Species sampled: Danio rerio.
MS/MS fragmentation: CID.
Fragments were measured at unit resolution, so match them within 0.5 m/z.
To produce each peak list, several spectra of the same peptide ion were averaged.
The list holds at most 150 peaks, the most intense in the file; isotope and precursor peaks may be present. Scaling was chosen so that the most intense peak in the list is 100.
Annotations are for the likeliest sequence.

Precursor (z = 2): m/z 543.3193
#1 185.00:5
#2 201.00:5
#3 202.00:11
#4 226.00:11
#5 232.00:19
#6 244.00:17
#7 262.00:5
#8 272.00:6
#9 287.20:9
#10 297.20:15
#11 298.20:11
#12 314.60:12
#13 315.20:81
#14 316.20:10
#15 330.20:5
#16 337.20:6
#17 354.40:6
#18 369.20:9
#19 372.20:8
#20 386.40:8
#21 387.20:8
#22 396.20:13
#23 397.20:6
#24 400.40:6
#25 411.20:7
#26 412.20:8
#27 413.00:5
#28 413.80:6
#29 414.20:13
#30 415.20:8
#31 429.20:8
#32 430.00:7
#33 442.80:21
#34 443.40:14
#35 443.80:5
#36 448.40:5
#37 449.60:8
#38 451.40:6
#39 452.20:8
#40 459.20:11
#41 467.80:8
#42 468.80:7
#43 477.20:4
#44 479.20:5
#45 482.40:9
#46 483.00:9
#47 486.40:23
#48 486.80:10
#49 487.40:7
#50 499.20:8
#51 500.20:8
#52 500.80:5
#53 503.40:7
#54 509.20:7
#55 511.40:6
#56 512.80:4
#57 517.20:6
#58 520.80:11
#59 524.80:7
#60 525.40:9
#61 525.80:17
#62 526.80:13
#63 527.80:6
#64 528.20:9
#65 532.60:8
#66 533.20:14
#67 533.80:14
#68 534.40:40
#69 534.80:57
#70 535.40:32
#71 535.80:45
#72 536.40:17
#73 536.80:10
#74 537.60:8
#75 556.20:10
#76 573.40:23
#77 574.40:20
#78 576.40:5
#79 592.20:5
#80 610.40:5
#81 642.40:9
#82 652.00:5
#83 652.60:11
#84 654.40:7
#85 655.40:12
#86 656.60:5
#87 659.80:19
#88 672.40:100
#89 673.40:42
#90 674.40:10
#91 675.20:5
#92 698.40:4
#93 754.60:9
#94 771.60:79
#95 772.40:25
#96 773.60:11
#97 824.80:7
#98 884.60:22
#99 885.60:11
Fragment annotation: b2-NH3 = 185.00 | b2 = 202.00 | a3 = 287.20 | b3-H2O = 297.20 | b3 = 315.20 | y3 = 372.20 | y7++ or a4 = 386.40 | b4-H2O = 396.20 | b4 = 414.20 | y8++ = 442.80 | y4 = 459.20 | y9++ = 486.40 | precursor-H2O++ = 534.80 | y5 = 573.40 | b6-NH3 = 610.40 | y6-H2O = 654.40 | y6-NH3 = 655.40 | y6-NH3 13C = 656.60 | y6 = 672.40 | y6 13C = 673.40 | y7 = 771.60 | y7 13C = 772.40 | y8 = 884.60 | y8 13C = 885.60
Best hit: NSLVVNSKPK
Probability: 99%
Bonds covered: 7 of 9